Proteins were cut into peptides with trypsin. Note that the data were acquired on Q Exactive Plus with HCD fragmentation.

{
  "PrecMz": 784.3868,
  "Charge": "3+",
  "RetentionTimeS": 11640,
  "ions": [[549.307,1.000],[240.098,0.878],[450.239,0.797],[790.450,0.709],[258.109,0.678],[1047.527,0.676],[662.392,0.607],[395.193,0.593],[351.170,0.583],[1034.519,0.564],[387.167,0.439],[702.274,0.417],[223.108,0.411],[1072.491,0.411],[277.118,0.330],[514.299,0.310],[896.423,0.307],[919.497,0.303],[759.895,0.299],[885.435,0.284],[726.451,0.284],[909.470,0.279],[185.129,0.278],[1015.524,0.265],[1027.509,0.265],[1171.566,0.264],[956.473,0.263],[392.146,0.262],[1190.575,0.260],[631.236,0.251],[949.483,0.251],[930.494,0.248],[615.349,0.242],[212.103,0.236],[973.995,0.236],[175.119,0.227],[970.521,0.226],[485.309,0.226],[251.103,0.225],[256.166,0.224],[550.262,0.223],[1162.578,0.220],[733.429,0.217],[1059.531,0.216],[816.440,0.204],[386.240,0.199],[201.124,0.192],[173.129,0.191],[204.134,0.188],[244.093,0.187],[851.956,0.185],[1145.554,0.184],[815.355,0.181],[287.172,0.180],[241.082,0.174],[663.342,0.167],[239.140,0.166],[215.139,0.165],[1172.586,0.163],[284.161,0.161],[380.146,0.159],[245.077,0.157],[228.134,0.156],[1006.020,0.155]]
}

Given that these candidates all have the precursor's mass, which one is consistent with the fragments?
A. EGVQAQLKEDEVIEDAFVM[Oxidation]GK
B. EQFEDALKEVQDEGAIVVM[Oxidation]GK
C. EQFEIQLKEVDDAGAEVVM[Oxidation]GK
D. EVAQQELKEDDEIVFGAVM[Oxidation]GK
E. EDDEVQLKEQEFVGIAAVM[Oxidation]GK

Candidate B, EQFEDALKEVQDEGAIVVM[Oxidation]GK. Series b and y, matched ions: 3 for A, 17 for B, 8 for C, 3 for D and 4 for E.

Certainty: almost certain
Identified fragments: 204.134 is y2; 351.170 is y3; 450.239 is y4; 549.307 is y5; 662.392 is y6; 733.429 is y7; 790.450 is y8; 919.497 is y9; 1034.519 is y10; 1162.578 is y11; 759.895 is y14++; 816.440 is y15++; 851.956 is y16++; 909.470 is y17++; 973.995 is y18++; 1047.527 is y19++; 258.109 is b2; 287.172 is y3-CH4SO; 386.240 is y4-CH4SO; 485.309 is y5-CH4SO; 726.451 is y8-CH4SO; 970.521 is y10-CH4SO; 1145.554 is y11-NH3; 1015.524 is y19-CH4SO++; 240.098 is b2-H2O; 241.082 is b2-NH3; 387.167 is b3-H2O; 631.236 is b5-H2O; 702.274 is b6-H2O; 815.355 is b7-H2O; 1072.491 is b9-H2O; 1171.566 is b10-H2O; 185.129 is internal-AL; 228.134 is internal-VQ; 244.093 is internal-QD; 245.077 is internal-ED; 277.118 is internal-FE; 392.146 is internal-FED